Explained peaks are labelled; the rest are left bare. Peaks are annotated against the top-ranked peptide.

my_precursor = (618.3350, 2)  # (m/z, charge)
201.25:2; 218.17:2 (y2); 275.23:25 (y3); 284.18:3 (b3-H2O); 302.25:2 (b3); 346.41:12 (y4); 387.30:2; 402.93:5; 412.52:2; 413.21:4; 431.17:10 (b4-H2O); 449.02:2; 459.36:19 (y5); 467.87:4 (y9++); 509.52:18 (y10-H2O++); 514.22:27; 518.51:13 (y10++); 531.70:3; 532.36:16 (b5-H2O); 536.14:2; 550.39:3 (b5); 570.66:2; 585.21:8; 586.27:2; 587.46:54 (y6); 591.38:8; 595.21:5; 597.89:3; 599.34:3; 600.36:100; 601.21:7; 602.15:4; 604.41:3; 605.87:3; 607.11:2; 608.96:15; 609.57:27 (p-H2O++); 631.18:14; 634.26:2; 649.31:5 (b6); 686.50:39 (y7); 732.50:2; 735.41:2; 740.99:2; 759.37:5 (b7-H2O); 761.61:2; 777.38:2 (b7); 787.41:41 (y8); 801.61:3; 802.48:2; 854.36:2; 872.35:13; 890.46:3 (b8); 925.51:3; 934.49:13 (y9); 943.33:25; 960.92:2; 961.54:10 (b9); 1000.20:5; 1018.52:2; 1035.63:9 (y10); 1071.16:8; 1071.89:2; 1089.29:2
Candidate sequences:
1. EATFTVQLAGAK [99%]
Elemental formula: C55H90N14O18
Precursor mass error: -0.2 ppm
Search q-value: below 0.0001
Order taken from the database: E1-A2, A11-K12

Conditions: Sample from Verticillium longisporum. Supernatant proteins precipitated with TCA/acetone, separated by 12% SDS-PAGE, lanes cut into ten slices, in-gel trypsin digestion; C18 PepMap nano-LC with LTQ Velos Pro MS/MS; Proteome Discoverer Sequest/Mascot search, spectral counting. Cleavage enzyme: trypsin. Note that the data were acquired on LTQ Orbitrap Velos with CID fragmentation. Low-resolution MS/MS; allow 0.5 m/z on fragment masses.